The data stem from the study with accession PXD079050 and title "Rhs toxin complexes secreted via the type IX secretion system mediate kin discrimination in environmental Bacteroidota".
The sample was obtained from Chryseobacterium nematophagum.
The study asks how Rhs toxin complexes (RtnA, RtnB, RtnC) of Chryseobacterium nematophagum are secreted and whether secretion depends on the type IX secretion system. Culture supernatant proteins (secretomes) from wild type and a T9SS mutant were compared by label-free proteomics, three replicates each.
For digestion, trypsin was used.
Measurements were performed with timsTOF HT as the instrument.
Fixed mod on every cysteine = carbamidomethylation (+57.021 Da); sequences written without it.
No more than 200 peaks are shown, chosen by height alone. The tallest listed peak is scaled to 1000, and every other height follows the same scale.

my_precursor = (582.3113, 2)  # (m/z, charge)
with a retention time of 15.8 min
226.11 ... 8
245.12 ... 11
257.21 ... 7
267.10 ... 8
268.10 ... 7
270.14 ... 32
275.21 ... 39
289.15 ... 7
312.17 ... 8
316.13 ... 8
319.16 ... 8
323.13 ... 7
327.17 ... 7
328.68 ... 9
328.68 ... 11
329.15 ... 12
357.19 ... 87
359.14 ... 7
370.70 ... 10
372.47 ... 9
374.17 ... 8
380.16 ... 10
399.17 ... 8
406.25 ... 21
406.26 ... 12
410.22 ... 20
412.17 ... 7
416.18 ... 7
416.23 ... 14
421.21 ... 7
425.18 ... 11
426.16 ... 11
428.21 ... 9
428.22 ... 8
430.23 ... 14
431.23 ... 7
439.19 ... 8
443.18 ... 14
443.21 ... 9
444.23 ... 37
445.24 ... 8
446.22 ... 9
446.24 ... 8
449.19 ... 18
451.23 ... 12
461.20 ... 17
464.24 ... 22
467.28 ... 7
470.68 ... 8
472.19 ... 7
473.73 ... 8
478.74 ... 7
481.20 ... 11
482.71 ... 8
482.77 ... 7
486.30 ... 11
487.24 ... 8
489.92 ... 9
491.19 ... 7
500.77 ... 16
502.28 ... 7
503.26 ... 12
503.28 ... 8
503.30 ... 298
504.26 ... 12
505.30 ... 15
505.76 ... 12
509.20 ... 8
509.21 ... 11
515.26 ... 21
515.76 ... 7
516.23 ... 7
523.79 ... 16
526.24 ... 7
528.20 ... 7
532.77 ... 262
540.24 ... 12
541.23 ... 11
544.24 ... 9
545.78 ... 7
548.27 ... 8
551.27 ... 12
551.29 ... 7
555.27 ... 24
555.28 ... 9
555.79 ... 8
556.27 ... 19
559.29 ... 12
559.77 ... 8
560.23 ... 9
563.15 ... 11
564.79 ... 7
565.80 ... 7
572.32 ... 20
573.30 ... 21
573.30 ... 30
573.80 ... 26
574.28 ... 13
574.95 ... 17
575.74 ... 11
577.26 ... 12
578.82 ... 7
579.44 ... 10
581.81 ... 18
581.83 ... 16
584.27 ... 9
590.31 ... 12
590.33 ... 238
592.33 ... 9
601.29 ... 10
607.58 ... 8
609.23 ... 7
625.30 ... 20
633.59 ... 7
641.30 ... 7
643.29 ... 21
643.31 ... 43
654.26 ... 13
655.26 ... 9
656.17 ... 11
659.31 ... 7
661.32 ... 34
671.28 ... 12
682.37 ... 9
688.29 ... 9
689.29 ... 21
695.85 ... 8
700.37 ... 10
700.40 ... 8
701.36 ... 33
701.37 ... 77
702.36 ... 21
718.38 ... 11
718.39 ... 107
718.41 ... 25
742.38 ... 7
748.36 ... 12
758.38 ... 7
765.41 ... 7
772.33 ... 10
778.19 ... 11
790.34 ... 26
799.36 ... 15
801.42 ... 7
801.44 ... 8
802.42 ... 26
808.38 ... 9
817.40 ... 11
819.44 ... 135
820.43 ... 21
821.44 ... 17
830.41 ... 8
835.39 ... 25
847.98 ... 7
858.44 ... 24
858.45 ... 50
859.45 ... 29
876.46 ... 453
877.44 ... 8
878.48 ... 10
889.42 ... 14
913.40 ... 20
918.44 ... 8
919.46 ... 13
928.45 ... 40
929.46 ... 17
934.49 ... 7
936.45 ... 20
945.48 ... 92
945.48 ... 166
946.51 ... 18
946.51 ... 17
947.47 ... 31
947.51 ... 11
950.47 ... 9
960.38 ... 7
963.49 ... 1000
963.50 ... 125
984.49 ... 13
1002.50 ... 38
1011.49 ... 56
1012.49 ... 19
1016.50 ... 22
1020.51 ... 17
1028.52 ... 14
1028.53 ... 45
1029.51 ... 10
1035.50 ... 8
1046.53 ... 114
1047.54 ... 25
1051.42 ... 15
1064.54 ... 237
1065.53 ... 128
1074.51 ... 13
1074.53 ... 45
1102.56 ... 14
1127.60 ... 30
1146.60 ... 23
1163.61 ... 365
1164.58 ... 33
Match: VTSGTQSPMKK (0.99)
Chemical formula: C48H86N14O17S
Calculated mass: 1162.6016 Da
Precursor error: +5.5 ppm
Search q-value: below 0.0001
Observed mass: 1162.608 Da
Fragment assignments: b3-H2O at 270.14, y2 at 275.21, internal SPM at 316.13, b4-H2O at 327.17, internal PMK at 357.19, internal SGTQ at 374.17, y3 at 406.25, y7^2 at 410.22, b5-H2O at 428.21, internal SPMK at 444.23, b5 at 446.22, y9-NH3^2 at 473.73, y4 at 503.30, y10^2 at 532.77, y5-H2O at 572.32, prec-H2O^2 at 573.30, prec-NH3^2 at 573.80, b6 at 574.28, y5 at 590.33, b7-H2O at 643.31, b7 at 661.32, y6-H2O at 700.37, y6-NH3 at 701.37, y6 at 718.39, b8 at 758.38, y7-H2O at 801.42, y7-NH3 at 802.42, y7 at 819.44, y8-H2O at 858.45, y8-H2O isotope at 859.45, y8 at 876.46, y9-H2O at 945.48, y9 at 963.49, y10-H2O at 1046.53, y10-H2O isotope at 1047.54, y10 at 1064.54, y10 isotope at 1065.53, prec at 1163.61